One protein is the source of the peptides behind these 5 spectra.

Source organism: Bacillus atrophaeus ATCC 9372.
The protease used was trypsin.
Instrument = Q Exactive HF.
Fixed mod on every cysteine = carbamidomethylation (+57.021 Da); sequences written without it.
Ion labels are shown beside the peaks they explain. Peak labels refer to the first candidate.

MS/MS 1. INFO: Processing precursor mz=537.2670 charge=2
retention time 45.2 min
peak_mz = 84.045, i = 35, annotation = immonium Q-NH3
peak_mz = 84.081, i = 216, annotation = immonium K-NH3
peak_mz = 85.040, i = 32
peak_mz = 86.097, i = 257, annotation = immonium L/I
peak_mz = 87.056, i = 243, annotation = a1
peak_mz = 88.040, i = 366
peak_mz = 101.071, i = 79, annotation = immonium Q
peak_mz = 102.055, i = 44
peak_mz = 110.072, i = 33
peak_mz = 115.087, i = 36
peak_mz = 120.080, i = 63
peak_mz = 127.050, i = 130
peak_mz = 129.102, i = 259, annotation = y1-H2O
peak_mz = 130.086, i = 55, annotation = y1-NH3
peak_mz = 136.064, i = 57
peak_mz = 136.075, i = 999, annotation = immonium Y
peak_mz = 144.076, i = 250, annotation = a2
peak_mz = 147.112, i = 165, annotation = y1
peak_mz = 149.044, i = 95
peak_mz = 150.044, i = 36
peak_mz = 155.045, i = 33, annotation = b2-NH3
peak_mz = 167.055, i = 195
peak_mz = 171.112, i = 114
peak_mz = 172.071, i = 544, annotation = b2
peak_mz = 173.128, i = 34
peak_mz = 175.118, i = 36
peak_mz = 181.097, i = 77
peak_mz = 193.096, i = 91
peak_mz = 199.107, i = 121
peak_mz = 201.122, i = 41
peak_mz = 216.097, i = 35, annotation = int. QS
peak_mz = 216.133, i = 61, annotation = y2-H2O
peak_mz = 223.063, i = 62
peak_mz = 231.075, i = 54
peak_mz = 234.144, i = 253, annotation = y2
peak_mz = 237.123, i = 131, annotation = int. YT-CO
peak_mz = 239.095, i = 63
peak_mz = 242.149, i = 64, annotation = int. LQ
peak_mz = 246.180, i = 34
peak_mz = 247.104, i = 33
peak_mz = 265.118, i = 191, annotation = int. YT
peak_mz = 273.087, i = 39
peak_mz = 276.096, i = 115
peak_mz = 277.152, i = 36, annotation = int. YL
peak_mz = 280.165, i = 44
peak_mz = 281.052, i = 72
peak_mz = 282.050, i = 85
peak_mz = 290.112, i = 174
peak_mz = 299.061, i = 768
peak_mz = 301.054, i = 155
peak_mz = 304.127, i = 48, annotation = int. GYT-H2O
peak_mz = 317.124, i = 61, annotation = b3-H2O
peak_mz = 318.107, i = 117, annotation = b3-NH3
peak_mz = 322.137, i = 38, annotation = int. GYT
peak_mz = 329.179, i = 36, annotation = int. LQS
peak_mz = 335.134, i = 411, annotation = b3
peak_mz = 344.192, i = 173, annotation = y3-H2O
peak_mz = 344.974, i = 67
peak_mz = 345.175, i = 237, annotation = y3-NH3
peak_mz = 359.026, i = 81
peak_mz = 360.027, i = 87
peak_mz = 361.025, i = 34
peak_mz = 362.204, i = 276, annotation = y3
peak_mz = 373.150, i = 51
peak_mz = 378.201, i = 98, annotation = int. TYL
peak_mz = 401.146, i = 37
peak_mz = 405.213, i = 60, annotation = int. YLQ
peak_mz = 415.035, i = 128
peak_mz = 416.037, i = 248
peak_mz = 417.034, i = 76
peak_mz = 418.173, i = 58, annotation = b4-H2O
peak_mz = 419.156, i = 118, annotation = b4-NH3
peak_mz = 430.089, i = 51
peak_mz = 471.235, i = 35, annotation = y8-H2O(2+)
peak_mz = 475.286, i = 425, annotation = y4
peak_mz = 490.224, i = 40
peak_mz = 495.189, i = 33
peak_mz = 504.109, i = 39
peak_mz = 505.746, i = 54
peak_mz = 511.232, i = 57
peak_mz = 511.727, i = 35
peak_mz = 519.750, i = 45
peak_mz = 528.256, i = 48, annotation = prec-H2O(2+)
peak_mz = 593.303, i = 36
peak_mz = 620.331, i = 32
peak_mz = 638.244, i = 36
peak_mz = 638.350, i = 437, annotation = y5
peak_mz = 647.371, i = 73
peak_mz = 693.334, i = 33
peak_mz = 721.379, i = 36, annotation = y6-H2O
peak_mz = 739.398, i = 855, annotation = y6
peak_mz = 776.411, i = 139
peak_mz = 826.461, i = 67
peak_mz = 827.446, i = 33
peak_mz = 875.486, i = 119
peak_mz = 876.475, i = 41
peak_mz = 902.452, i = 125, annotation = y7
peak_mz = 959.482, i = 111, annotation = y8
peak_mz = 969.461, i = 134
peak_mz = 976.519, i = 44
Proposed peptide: NGYTYLQSK 99%

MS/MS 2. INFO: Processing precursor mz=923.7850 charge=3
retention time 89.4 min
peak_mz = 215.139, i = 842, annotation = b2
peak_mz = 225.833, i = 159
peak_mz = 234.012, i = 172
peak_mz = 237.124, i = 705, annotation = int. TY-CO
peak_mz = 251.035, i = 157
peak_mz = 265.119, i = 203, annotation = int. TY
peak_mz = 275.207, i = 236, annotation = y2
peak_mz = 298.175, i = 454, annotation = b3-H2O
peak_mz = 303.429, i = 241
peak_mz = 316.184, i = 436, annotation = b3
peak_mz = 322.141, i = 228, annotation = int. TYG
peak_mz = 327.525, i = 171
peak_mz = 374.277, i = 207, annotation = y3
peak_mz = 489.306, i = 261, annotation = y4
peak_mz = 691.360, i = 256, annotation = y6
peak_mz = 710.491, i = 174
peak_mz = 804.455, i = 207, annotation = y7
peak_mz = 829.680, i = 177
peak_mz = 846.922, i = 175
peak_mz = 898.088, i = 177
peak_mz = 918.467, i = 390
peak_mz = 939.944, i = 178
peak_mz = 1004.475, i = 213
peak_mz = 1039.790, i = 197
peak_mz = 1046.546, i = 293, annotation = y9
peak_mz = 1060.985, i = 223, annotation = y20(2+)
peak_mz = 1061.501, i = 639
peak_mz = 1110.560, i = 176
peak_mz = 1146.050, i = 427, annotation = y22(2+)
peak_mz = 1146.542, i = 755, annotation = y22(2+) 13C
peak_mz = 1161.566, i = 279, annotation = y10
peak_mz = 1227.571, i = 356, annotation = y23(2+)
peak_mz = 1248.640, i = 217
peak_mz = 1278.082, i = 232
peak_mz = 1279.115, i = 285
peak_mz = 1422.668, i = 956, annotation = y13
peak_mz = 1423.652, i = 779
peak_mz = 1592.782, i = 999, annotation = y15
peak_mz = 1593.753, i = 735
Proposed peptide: TITYGLDQDAVGISSSDQNLSDDVKK 99%

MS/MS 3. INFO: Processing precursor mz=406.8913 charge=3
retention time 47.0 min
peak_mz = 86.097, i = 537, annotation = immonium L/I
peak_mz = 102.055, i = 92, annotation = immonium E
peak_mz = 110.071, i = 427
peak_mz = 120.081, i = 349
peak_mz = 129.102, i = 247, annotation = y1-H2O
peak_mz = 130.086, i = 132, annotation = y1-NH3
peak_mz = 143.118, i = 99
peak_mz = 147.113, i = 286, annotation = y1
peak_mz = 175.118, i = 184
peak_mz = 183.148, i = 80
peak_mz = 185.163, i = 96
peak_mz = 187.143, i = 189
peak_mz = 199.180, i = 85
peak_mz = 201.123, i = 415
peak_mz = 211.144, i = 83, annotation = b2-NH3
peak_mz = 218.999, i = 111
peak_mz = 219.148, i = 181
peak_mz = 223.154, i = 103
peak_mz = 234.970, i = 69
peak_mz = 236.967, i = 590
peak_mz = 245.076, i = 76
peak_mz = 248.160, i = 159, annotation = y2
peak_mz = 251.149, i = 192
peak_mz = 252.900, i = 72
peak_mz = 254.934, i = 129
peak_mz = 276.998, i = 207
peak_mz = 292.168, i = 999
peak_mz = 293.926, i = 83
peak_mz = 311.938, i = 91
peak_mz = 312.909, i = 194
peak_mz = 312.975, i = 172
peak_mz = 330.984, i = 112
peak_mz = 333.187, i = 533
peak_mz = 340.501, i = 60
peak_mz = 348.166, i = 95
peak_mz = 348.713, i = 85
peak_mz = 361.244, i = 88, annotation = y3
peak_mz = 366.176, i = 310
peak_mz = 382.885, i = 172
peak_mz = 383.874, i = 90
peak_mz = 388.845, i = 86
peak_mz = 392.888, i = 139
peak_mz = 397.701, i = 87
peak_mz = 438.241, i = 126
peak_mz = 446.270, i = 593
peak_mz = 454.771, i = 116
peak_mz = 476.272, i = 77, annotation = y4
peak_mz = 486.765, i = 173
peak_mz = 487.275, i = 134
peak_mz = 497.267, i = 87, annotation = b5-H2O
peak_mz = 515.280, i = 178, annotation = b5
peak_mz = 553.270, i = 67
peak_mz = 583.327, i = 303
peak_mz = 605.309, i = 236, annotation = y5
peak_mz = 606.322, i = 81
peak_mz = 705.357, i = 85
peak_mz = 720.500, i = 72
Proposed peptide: KVDTAVEDLTK 99%

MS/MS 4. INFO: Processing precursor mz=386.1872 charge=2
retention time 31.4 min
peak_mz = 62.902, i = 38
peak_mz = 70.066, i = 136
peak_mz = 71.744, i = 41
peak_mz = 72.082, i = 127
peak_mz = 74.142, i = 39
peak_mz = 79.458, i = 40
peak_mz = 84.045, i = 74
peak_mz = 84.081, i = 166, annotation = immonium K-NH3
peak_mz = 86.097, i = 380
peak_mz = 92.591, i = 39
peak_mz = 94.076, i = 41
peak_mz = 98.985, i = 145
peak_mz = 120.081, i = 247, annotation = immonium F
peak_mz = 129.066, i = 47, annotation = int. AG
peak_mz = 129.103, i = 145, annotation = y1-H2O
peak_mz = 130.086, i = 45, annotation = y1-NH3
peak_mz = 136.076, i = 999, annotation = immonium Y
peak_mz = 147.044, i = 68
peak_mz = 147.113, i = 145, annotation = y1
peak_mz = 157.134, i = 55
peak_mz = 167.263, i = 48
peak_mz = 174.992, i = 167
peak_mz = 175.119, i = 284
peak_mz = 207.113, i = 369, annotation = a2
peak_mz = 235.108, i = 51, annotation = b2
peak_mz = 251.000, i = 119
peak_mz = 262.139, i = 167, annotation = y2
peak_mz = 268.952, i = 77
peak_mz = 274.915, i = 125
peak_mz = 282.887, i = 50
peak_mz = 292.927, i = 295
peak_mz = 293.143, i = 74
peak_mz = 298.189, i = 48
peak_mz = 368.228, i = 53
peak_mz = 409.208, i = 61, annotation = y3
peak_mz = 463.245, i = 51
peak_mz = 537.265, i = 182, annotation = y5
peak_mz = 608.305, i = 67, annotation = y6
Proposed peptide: YAGAFDK 99%

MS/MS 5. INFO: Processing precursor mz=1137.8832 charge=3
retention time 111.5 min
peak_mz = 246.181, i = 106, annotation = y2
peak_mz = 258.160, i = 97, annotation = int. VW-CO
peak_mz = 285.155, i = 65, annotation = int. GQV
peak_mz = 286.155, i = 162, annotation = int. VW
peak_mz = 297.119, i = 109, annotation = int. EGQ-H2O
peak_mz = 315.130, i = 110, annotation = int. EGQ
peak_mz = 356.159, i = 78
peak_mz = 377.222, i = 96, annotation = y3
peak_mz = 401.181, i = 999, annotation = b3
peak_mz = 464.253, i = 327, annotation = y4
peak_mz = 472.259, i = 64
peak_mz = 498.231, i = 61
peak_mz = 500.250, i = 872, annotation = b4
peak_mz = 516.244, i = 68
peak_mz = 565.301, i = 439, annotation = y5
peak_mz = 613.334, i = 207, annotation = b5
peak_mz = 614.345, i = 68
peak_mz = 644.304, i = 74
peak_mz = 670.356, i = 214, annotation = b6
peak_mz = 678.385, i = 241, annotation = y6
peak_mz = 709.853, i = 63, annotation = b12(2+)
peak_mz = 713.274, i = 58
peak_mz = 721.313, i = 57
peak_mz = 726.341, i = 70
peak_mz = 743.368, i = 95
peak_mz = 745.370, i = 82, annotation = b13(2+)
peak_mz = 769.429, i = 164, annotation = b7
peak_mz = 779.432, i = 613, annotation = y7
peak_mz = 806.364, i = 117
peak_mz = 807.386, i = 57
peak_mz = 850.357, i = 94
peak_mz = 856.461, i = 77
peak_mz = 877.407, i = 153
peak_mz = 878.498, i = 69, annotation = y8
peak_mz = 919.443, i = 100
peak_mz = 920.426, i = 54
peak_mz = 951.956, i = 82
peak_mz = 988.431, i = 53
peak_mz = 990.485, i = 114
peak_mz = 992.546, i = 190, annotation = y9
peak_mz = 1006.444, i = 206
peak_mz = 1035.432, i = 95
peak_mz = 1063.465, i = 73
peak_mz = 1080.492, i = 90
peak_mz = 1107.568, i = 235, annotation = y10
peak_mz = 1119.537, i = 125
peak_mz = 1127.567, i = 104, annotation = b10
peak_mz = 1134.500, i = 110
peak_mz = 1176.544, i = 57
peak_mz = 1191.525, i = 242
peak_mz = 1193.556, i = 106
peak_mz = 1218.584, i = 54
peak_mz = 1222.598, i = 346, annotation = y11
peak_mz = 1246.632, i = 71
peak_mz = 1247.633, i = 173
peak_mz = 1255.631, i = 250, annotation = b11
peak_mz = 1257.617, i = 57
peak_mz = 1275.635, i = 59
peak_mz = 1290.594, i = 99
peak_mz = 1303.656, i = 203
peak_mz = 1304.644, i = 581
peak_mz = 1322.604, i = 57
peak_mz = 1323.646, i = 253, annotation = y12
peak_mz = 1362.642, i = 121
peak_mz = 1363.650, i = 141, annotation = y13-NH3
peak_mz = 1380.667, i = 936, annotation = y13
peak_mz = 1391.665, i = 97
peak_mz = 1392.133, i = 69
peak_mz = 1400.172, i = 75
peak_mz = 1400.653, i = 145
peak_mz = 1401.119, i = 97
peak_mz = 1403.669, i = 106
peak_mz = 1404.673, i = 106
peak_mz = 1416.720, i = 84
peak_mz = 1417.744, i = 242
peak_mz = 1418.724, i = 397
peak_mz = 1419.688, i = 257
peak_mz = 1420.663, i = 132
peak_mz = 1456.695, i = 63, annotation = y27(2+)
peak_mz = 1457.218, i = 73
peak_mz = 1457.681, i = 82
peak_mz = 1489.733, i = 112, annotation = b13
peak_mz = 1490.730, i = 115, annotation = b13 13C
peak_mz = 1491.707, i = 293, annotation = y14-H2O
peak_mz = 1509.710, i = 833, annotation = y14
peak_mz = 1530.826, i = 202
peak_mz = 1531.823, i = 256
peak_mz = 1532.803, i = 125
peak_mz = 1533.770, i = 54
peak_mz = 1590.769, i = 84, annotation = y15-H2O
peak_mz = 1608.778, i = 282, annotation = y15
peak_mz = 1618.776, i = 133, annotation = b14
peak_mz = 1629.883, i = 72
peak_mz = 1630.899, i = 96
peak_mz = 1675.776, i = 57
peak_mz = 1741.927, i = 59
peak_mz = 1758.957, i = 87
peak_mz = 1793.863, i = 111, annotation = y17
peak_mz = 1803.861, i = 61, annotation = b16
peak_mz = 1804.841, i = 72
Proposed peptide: DVWVIGVDKDQYAEGQVEGTDDNVTLTSMVK 99%
Apparently also in the isolation window: AGSNSVQVIIGPNVEFAAEELK, 2+, precursor 1136.60. Ions: b6 516.244, b7 644.304, b8 743.368, y11 1246.632, y12 1303.656

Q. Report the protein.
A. Lipoprotein (BATR1942_13620, A0ABN3ZDF2).

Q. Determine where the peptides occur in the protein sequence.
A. NGYTYLQSK (77-85), YAGAFDK (202-208), DVWVIGVDKDQYAEGQVEGTDDNVTLTSMVK (253-283), KVDTAVEDLTK (284-294), TITYGLDQDAVGISSSDQNLSDDVKK (306-331).

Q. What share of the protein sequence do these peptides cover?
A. The protein has 359 residues and they cover 84 of them (23%).